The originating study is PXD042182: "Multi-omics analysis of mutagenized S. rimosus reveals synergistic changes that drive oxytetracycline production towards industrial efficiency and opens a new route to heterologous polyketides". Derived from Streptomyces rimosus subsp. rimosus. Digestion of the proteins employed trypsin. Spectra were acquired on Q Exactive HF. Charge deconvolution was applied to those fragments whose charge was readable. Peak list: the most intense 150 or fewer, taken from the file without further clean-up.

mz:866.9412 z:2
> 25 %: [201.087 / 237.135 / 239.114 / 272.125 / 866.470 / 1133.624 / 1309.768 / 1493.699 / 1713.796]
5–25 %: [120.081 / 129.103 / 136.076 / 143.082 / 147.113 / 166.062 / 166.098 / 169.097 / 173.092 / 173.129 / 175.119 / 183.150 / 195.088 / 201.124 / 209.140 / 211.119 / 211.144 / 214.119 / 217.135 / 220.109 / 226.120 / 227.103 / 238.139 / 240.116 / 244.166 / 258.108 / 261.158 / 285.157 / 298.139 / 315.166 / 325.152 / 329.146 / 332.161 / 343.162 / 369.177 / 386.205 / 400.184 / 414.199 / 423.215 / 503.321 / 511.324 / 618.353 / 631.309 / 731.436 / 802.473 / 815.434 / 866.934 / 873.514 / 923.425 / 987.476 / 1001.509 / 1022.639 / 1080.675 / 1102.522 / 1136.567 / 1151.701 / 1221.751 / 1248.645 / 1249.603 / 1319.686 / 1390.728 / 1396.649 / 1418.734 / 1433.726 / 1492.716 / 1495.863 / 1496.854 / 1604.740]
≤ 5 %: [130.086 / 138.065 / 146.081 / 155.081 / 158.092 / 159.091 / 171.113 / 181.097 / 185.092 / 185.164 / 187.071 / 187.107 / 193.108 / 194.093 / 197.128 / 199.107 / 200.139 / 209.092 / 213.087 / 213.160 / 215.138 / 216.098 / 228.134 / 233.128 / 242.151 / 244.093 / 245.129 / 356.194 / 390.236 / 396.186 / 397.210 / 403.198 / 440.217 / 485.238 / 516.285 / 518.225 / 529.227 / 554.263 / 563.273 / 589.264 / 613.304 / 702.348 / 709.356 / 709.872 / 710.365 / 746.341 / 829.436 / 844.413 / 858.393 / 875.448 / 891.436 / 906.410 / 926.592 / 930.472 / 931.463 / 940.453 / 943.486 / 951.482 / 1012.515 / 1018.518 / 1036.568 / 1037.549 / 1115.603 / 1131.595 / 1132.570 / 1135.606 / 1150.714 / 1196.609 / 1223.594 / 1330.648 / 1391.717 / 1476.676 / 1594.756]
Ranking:
1. AEAAAADPYAALDLATAK, 99%
Modifications: none
Monoisotopic mass: 1731.8679 Da
Intensity explained: 30%
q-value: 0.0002
Organism: Streptomyces rimosus
Observed mass: 1731.868 Da
Order taken from the database: A1-E2, A15-A17
Matched peaks: 129.103 [y1-H2O], 130.086 [y1-NH3], 136.076 [imm Y], 147.113 [y1], 173.092 [a2], 200.139 [y2-H2O], 201.087 [b2], 201.124 [y2-NH3], 214.119 [int. AAA], 258.108 [int. AAD], 272.125 [b3], 285.157 [int. AAAA], 315.166 [a4], 325.152 [b4-H2O], 329.146 [int. AAAD], 332.161 [int. PYA], 343.162 [b4], 386.205 [a5], 390.236 [y4], 396.186 [b5-H2O], 403.198 [int. PYAA], 414.199 [b5], 485.238 [b6], 503.321 [y5], 516.285 [int. PYAAL], 618.353 [y6], 631.309 [int. PYAALD], 731.436 [y7], 802.473 [y8], 873.514 [y9], 1036.568 [y10], 1115.603 [y11-H2O], 1133.624 [y11], 1248.645 [y12], 1319.686 [y13], 1390.728 [y14]